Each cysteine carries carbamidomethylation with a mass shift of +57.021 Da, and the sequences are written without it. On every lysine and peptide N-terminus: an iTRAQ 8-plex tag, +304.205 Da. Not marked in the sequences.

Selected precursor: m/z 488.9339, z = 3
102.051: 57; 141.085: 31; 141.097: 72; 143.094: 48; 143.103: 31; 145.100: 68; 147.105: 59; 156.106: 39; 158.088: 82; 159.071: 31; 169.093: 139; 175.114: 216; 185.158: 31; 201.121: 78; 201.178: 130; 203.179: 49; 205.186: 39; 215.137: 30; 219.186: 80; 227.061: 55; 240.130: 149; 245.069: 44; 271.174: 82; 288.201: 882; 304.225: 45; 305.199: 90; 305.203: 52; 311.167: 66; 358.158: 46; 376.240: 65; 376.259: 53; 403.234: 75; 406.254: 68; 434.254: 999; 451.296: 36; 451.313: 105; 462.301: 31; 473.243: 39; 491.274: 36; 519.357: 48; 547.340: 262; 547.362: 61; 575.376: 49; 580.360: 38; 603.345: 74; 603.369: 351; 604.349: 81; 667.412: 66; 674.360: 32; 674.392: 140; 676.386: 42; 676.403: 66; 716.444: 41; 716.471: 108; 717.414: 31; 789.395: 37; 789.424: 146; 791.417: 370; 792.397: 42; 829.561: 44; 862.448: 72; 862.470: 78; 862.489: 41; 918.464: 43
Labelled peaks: 288.20 = y_2+, 403.23 = y_3+, 603.35 = y_5+, 674.39 = y_6+, 789.42 = y_7+, 918.46 = y_8+, 434.25 = b_1+, 547.34 = b_2+, 676.39 = b_3+, 791.42 = b_4+, 862.45 = b_5+, 271.17 = y_2-NH3+, 473.24 = y_4-NH3+, 406.25 = a_1+, 519.36 = a_2+
Top hit: EIEDAISDLR
Confidence: high
Modified residues: only the fixed ones; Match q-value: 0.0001

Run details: organism=Arachis hypogaea. Protein cleavage by trypsin. Spectra from TripleTOF 5600.